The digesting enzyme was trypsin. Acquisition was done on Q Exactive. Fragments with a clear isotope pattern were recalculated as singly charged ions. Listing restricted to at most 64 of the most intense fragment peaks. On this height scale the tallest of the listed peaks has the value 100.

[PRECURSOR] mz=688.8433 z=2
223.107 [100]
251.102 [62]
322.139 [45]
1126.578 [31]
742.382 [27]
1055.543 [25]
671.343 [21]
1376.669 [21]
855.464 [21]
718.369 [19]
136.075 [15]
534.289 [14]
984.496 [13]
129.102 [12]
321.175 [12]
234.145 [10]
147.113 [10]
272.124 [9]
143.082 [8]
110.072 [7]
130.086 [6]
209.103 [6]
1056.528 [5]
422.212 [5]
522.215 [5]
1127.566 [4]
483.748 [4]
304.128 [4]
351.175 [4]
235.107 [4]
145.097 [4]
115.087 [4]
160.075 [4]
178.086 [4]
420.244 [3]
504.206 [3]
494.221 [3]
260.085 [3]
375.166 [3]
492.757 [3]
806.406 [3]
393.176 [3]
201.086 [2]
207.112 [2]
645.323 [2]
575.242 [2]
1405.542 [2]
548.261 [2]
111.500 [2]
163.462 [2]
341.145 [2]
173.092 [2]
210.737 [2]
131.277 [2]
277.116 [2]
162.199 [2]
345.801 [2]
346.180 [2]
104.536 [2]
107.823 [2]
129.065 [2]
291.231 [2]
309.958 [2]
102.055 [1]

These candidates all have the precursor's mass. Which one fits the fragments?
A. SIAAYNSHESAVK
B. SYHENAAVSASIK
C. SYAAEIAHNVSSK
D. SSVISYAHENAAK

The answer is C, SYAAEIAHNVSSK. Looking at matched b and y ions, we get 2 for A, 4 for B, 17 for C and 2 for D.

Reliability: firm
Identified fragments:
147.113: y1
234.145: y2
321.175: y3
420.244: y4
534.289: y5
671.343: y6
742.382: y7
855.464: y8
984.496: y9
492.757: y9 2+
1055.543: y10
1126.578: y11
645.323: y12 2+
251.102: b2
322.139: b3
393.176: b4
522.215: b5
129.102: y1-H2O
130.086: y1-NH3
483.748: y9-H2O 2+
304.128: b3-H2O
375.166: b4-H2O
504.206: b5-H2O
223.107: a2
494.221: a5
1376.669: precursor
115.087: int. AA-CO
143.082: int. AA
173.092: int. AE-CO
201.086: int. AE
207.112: int. YA-CO
209.103: int. AH
235.107: int. YA
272.124: int. AAE
351.175: int. HNV
422.212: int. AHNV
102.055: imm(E)
110.072: imm(H)
136.075: imm(Y)